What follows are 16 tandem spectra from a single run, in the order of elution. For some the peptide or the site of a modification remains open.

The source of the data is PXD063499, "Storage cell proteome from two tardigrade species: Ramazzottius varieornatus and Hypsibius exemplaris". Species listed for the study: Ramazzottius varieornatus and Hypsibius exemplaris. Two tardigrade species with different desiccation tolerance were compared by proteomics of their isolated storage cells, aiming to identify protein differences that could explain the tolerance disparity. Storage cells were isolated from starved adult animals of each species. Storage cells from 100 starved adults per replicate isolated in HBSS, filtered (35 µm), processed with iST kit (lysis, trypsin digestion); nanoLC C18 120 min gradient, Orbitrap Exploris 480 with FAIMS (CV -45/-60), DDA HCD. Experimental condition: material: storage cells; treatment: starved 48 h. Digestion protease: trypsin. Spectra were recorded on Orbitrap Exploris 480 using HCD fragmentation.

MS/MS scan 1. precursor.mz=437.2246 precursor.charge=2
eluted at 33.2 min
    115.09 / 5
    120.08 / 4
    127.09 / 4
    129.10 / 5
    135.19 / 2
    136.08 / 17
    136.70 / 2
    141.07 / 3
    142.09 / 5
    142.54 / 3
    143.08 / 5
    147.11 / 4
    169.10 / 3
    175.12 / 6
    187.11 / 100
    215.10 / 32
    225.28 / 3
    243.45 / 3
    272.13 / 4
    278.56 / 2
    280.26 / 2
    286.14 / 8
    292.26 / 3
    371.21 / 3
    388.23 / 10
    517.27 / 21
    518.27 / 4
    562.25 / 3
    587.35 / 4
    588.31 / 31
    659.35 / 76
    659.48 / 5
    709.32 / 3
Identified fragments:
| m/z | ion |
|---|---|
| 175.12 | y1 +R |
| 388.23 | y3 +VN |
| 517.27 | y4 +E |
| 588.31 | y5 +A |
| 659.35 | y6 +A |
| 215.10 | b2 +DV |
| 286.14 | b3 +A |
| 272.13 | y2-NH3 |
| 371.21 | y3-NH3 |
| 187.11 | a2 |
| 115.09 | internal AA-CO |
| 143.08 | internal AA |
Potential peptides:
1) DVAAEVNR - near certain
PTMs: none
Chemical formula: C35H60N12O14
Monoisotopic mass: 872.4352 Da
Intensity explained: 78%
Protein match: Uncharacterized protein (BV898_13629, A0A1W0WA32)
Position in protein: 24-31
Measured neutral mass: 872.435 Da

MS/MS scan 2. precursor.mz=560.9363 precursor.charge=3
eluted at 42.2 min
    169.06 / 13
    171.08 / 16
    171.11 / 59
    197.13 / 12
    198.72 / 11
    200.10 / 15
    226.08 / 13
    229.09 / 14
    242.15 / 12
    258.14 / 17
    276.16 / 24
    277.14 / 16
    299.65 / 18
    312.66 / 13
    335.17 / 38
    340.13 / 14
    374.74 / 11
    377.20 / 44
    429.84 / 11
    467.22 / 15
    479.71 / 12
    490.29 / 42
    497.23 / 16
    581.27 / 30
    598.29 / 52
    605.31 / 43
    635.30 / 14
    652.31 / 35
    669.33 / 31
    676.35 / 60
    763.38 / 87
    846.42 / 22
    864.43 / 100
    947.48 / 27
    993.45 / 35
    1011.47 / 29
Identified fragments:
| m/z | ion |
|---|---|
| 276.16 | y2 +EK |
| 377.20 | y3 +T |
| 490.29 | y4 +L |
| 605.31 | y5 +D |
| 676.35 | y6 +A |
| 763.38 | y7 +S |
| 864.43 | y8 +T |
| 1011.47 | y9 +M[Oxidation] |
| 171.11 | b2 +LG |
| 242.15 | b3 +A |
| 598.29 | b6 +QNN |
| 669.33 | b7 +A |
| 258.14 | y2-H2O |
| 846.42 | y8-H2O |
| 947.48 | y9-CH4SO |
| 993.45 | y9-H2O |
| 497.23 | y9-H2O++ |
| 467.22 | b5-NH3 |
| 581.27 | b6-NH3 |
| 652.31 | b7-NH3 |
| 200.10 | internal AQ |
| 229.09 | internal NN |
Potential peptides:
1) LGAQNNAM[Oxidation]TSADLTEK picked at isotope +1 - near certain
PTMs: oxidation on M8
Chemical formula: C67H114N20O28S
Monoisotopic mass: 1678.7832 Da
Intensity explained: 79%
Protein match: 60S ribosomal protein L3 (BV898_02624, A0A1W0X7K2)
Position in protein: 297-312
Measured neutral mass: 1679.787 Da (M+1 peak)

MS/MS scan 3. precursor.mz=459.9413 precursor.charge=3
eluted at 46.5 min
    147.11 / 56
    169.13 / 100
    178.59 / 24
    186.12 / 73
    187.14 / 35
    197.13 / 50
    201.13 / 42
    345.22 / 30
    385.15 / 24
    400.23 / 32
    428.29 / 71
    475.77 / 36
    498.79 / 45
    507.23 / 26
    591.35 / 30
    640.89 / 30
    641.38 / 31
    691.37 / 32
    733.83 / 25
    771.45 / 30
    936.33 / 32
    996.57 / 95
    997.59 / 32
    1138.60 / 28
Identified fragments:
| m/z | ion |
|---|---|
| 147.11 | y1 +K |
| 428.29 | y4 +PAL |
| 771.45 | y7 +TLE |
| 996.57 | y10 +PGA |
| 498.79 | y10++ |
| 591.35 | y12++ +GK |
| 640.89 | y13++ +V |
| 197.13 | b2 +PV |
| 475.77 | b10++ |
| 691.37 | b8-NH3 |
| 169.13 | a2 |
| 186.12 | internal GK |
Potential peptides:
1) PVGKPGATLEPALK - very likely
PTMs: none
Chemical formula: C63H108N16O18
Monoisotopic mass: 1376.8028 Da
Intensity explained: 64%
Protein match: Transmembrane protein 214 (BV898_02449, A0A1W0X883)
Position in protein: 120-133
Measured neutral mass: 1376.802 Da

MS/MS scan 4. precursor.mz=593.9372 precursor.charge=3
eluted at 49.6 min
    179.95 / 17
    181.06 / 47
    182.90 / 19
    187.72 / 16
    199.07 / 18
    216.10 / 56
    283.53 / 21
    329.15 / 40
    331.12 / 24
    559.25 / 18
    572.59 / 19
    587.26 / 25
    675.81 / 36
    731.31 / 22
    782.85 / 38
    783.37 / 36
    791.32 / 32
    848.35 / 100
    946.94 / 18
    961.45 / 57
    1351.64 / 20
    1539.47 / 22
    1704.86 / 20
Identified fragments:
| m/z | ion |
|---|---|
| 791.32 | y7 |
| 848.35 | y8 +G |
| 961.45 | y9 +I |
| 675.81 | y12++ +NFQ |
| 782.85 | y14++ +DV |
| 216.10 | b2 +SQ |
| 331.12 | b3 +D |
| 199.07 | b2-NH3 |
Potential peptides:
1) SQDVNFQIGHDSM[Dioxidation]AAK - long shot
Measured neutral mass: 1778.790 Da

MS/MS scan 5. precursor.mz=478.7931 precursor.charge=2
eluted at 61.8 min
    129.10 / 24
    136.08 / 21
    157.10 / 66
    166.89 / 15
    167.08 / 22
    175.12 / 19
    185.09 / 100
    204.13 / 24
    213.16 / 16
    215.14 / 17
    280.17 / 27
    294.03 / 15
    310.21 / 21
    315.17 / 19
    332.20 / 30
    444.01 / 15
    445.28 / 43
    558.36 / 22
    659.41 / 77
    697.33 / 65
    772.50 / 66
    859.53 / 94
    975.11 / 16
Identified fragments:
| m/z | ion |
|---|---|
| 204.13 | y2 +GK |
| 332.20 | y3 +Q |
| 445.28 | y4 +L |
| 558.36 | y5 +I |
| 659.41 | y6 +T |
| 772.50 | y7 +I |
| 859.53 | y8 +S |
| 185.09 | b2 +PS |
| 129.10 | y1-H2O |
| 315.17 | y3-NH3 |
| 167.08 | b2-H2O |
| 280.17 | b3-H2O |
| 157.10 | a2 |
| 215.14 | internal IT |
Potential peptides:
1) PSITILQGK - near certain
PTMs: none
Chemical formula: C43H77N11O13
Monoisotopic mass: 955.5702 Da
Intensity explained: 76%
Protein match: Heterogeneous nuclear ribonucleoprotein L (BV898_04387, A0A1W0X3F1)
Position in protein: 509-517
Measured neutral mass: 955.572 Da

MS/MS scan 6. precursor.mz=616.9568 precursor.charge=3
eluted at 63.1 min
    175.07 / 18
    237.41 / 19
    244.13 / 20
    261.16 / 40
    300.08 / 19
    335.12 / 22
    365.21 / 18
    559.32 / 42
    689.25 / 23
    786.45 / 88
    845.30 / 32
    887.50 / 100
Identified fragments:
| m/z | ion |
|---|---|
| 261.16 | y2 +NK |
| 559.32 | y5 +GLQ |
| 365.21 | y7++ +IG |
| 786.45 | y8 +G |
| 887.50 | y9 +T |
| 689.25 | b7 |
| 244.13 | y2-NH3 |
| 300.08 | b3-H2O |
| 845.30 | b9-H2O |
| 175.07 | a2 |
Potential peptides:
1) DSDQAGDSSVTGIGGLQNK - very likely
PTMs: none
Chemical formula: C73H121N23O33
Monoisotopic mass: 1847.8497 Da
Intensity explained: 91%
Protein match: Death-associated protein 1 (BV898_04362, A0A1W0X2Q6)
Position in protein: 51-69
Measured neutral mass: 1847.849 Da

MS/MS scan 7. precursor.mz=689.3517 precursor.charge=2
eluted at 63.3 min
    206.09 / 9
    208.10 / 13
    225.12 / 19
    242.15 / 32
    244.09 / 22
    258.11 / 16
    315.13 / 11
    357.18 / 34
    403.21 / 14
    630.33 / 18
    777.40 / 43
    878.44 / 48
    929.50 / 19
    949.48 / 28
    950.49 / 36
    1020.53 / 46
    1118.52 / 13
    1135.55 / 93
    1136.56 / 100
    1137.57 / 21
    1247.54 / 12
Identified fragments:
| m/z | ion |
|---|---|
| 403.21 | y3 +NNR |
| 630.33 | y5 +NL |
| 777.40 | y6 +F |
| 878.44 | y7 +T |
| 949.48 | y8 +A |
| 1020.53 | y9 +A |
| 1135.55 | y10 +D |
| 242.15 | b2 +LQ |
| 357.18 | b3 +D |
| 1118.52 | y10-NH3 |
| 225.12 | b2-NH3 |
| 244.09 | internal QD |
| 258.11 | internal DAA |
| 315.13 | internal QDA |
| 950.49 | y8 13C |
| 1136.56 | y10 13C |
Potential peptides:
1) LQDAATFNLNNR picked at isotope +1 - near certain
PTMs: none
Chemical formula: C58H93N19O20
Monoisotopic mass: 1375.6844 Da
Intensity explained: 89%
Protein match: Xanthine dehydrogenase (BV898_07546, A0A1W0WT67)
Position in protein: 953-964
Measured neutral mass: 1376.689 Da (M+1 peak)

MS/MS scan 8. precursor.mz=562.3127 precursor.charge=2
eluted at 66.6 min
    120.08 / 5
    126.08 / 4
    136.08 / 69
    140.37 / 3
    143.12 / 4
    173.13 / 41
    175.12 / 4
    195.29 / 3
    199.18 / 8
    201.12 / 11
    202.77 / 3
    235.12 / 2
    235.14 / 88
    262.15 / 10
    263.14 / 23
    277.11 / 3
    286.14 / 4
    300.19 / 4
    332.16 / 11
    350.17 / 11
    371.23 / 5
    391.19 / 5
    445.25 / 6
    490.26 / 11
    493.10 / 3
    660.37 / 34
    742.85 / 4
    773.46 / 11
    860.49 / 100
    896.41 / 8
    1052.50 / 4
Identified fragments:
| m/z | ion |
|---|---|
| 175.12 | y1 +R |
| 262.15 | y2 +S |
| 391.19 | y3 +E |
| 490.26 | y4 +V |
| 660.37 | y6 +VA |
| 773.46 | y7 +L |
| 860.49 | y8 +S |
| 263.14 | b2 +YV |
| 350.17 | b3 +S |
| 332.16 | b3-H2O |
| 445.25 | b4-H2O |
| 235.14 | a2 |
| 173.13 | internal SL-CO |
| 201.12 | internal SL |
| 300.19 | internal VSL |
| 371.23 | internal SLVA |
| 136.08 | immonium Y |
Potential peptides:
1) YVSLVAVESR picked at isotope +1 - near certain
PTMs: none
Chemical formula: C50H83N13O16
Monoisotopic mass: 1121.6081 Da
Intensity explained: 89%
Measured neutral mass: 1122.611 Da (M+1 peak)

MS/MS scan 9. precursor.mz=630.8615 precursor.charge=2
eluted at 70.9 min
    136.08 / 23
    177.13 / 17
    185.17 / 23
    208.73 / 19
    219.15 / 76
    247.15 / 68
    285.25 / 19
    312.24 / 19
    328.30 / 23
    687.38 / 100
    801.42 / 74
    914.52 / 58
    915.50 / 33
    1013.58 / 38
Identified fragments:
| m/z | ion |
|---|---|
| 687.38 | y6 |
| 801.42 | y7 +N |
| 914.52 | y8 +I |
| 1013.58 | y9 +V |
| 247.15 | b2 +FV |
| 219.15 | a2 |
Potential peptides:
1) FVVINPQTVSR picked at isotope +1 - very likely
PTMs: none
Chemical formula: C57H94N16O16
Monoisotopic mass: 1258.7034 Da
Intensity explained: 70%
Protein match: Vitellogenin-6 (BV898_04117, A0A1W0X3L9)
Position in protein: 943-953
Measured neutral mass: 1259.708 Da (M+1 peak)

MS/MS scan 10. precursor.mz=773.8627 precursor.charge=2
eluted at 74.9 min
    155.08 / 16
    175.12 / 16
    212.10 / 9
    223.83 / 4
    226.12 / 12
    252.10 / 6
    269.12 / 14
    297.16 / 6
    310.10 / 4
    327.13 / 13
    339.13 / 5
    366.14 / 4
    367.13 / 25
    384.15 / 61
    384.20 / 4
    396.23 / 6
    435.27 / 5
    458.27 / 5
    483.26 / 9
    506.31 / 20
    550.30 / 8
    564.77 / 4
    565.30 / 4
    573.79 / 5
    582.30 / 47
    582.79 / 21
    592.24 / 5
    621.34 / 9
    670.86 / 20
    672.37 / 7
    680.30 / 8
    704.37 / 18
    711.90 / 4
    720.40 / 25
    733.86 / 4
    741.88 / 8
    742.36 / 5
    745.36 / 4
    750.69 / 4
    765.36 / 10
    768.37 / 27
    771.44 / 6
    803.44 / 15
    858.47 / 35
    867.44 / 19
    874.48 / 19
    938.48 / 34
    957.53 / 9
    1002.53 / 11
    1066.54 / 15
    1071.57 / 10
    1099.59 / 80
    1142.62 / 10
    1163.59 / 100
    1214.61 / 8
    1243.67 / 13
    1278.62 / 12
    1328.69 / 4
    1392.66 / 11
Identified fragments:
| m/z | ion |
|---|---|
| 175.12 | y1 +R |
| 435.27 | y3 +FI |
| 506.31 | y4 +A |
| 621.34 | y5 +D |
| 768.37 | y6 +M[Oxidation] |
| 867.44 | y7 +V |
| 938.48 | y8 +A |
| 1066.54 | y9 +Q |
| 1163.59 | y10 +P |
| 582.30 | y10++ |
| 1278.62 | y11 +D |
| 1392.66 | y12 +N |
| 745.36 | y13++ +P |
| 155.08 | b2 +GP |
| 269.12 | b3 +N |
| 384.15 | b4 +D |
| 680.30 | b7 +PQA |
| 803.44 | y7-CH4SO |
| 874.48 | y8-CH4SO |
| 1002.53 | y9-CH4SO |
| 1099.59 | y10-CH4SO |
| 550.30 | y10-CH4SO++ |
| 573.79 | y10-NH3++ |
| 1214.61 | y11-CH4SO |
| 252.10 | b3-NH3 |
| 366.14 | b4-H2O |
| 367.13 | b4-NH3 |
| 592.24 | b6-NH3 |
| 741.88 | parent-CH4SO++ |
| 765.36 | parent-NH3++ |
| 212.10 | internal PN |
| 226.12 | internal PQ |
| 297.16 | internal PQA |
| 327.13 | internal PND |
| 396.23 | internal PQAV |
Potential peptides:
1) GPNDPQAVM[Oxidation]DAFIR - very likely
PTMs: oxidation on M9
Chemical formula: C66H103N19O22S
Monoisotopic mass: 1545.7246 Da
Intensity explained: 74%
Protein match: N-acylethanolamine-hydrolyzing acid amidase (BV898_10055, A0A1W0WL05)
Position in protein: 185-198
Measured neutral mass: 1545.711 Da

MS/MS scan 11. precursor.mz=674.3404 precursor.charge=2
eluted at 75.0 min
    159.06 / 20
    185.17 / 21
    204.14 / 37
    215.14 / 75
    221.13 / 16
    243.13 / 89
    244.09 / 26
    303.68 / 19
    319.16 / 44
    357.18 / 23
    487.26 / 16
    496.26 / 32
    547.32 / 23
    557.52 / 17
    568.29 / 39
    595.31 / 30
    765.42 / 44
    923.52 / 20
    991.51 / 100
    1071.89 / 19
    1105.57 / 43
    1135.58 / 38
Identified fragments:
| m/z | ion |
|---|---|
| 204.14 | y2 +GK |
| 319.16 | y3 +N[Deamidated] |
| 595.31 | y5 +LY |
| 765.42 | y7 +GI |
| 991.51 | y9 +PE |
| 496.26 | y9++ |
| 1105.57 | y10 +N |
| 243.13 | b2 +LE |
| 357.18 | b3 +N |
| 487.26 | y9-H2O++ |
| 215.14 | a2 |
| 244.09 | internal EN |
Potential peptides:
1) LENPEGILYN[Deamidated]GK - very likely
PTMs: deamidation on N10
Chemical formula: C60H94N14O21
Monoisotopic mass: 1346.6718 Da
Intensity explained: 71%
Protein match: Secreted protein (BV898_09025, A0A1W0WP03)
Position in protein: 30-41
Measured neutral mass: 1346.666 Da

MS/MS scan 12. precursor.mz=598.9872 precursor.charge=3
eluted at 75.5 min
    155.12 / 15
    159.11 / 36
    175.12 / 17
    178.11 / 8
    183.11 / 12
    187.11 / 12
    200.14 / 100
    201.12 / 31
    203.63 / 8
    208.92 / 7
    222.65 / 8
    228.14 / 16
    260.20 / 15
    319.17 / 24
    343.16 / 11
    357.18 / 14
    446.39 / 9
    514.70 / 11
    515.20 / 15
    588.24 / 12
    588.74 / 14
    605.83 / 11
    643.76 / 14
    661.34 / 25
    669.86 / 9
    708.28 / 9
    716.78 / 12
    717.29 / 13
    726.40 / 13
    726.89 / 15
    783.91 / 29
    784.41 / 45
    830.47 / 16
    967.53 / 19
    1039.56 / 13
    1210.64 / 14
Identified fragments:
| m/z | ion |
|---|---|
| 260.20 | y2 +LK |
| 830.47 | y7 |
| 967.53 | y8 +H |
| 1210.64 | y11 +ATA |
| 605.83 | y11++ |
| 669.86 | y12++ +Q |
| 726.40 | y13++ +I |
| 783.91 | y14++ +D |
| 228.14 | b2 +NI |
| 343.16 | b3 +D |
| 661.34 | y12-NH3++ |
| 200.14 | a2 |
| 357.18 | internal DIQ |
| 784.41 | y14++ 13C |
Potential peptides:
1) NIDIQATAHAQEELLK picked at isotope +1 - very likely
PTMs: none
Chemical formula: C77H128N22O27
Monoisotopic mass: 1792.9319 Da
Intensity explained: 52%
Protein match: Membrane metallo-endopeptidase-like 1 (BV898_17768, A0A9X6NPC0)
Position in protein: 510-525
Measured neutral mass: 1793.940 Da (M+1 peak)

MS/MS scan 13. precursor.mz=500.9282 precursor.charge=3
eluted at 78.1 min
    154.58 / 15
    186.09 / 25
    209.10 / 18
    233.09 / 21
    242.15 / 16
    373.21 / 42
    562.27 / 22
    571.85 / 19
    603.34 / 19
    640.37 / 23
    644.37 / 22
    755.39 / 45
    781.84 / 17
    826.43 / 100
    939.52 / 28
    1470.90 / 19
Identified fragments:
| m/z | ion |
|---|---|
| 373.21 | y3 +PEK |
| 640.37 | y6 +ALT[Dehydrated] |
| 755.39 | y7 +D |
| 826.43 | y8 +A |
| 939.52 | y9 +L |
| 562.27 | b5 |
| 186.09 | internal GQ |
Potential peptides:
1) YNGQVLADALT[Dehydrated]PEK - long shot
Measured neutral mass: 1499.763 Da

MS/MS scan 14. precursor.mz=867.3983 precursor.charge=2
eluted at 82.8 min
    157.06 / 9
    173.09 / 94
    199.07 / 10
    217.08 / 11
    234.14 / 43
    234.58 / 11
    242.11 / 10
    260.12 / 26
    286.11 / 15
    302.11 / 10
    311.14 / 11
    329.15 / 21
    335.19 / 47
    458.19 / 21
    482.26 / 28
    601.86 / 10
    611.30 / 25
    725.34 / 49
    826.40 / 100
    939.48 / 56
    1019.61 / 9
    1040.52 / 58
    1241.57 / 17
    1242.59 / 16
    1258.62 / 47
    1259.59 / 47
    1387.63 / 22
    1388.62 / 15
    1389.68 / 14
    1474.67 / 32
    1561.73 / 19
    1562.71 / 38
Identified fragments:
| m/z | ion |
|---|---|
| 234.14 | y2 +SK |
| 335.19 | y3 +T |
| 482.26 | y4 +F |
| 611.30 | y5 +E |
| 725.34 | y6 +N |
| 826.40 | y7 +T |
| 939.48 | y8 +L |
| 1040.52 | y9 +T |
| 1387.63 | y11 +EW[Dioxidation] |
| 1474.67 | y12 +S |
| 173.09 | b2 +TA |
| 260.12 | b3 +S |
| 1241.57 | y10-NH3 |
| 242.11 | b3-H2O |
| 329.15 | b4-H2O |
| 458.19 | b5-H2O |
| 199.07 | internal SE-H2O |
| 217.08 | internal SE |
Potential peptides:
1) TASSEW[Dioxidation]TLTNEFTSK - very likely
PTMs: dioxidation on W6
Chemical formula: C74H112N18O30
Monoisotopic mass: 1732.7792 Da
Intensity explained: 71%
Protein match: Apolipoprotein B-100 (BV898_00099, A0A1W0XEP6)
Position in protein: 1620-1634
Measured neutral mass: 1732.782 Da

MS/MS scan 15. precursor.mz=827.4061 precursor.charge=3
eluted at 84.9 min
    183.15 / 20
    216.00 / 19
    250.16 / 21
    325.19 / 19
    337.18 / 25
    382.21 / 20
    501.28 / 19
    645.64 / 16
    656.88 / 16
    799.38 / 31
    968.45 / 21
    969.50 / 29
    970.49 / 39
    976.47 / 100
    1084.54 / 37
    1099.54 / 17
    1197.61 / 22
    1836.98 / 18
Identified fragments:
| m/z | ion |
|---|---|
| 799.38 | y6 |
| 969.50 | y8 +GL |
| 1084.54 | y9 +D |
| 1197.61 | y10 +I |
| 976.47 | y17++ |
| 382.21 | b4 |
| 250.16 | b3-H2O |
Potential peptides:
1) GPINFPETNANQIDGLHM[Oxidation]INP[Oxidation]R - long shot
2) GPINFPETNANQIDGLH[Oxidation]M[Oxidation]INPR - long shot
Too few site-determining ions to place the modification firmly.
Measured neutral mass: 2479.196 Da

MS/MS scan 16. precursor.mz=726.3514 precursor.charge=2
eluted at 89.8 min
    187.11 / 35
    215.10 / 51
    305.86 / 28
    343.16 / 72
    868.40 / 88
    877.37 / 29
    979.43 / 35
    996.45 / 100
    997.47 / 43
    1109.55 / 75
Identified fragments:
| m/z | ion |
|---|---|
| 868.40 | y7 |
| 996.45 | y8 +Q |
| 1109.55 | y9 +I |
| 215.10 | b2 +DV |
| 343.16 | b3 +Q |
| 979.43 | y8-NH3 |
| 187.11 | a2 |
Potential peptides:
1) DVQIQGW[Dioxidation]AFEAR - long shot
Measured neutral mass: 1450.688 Da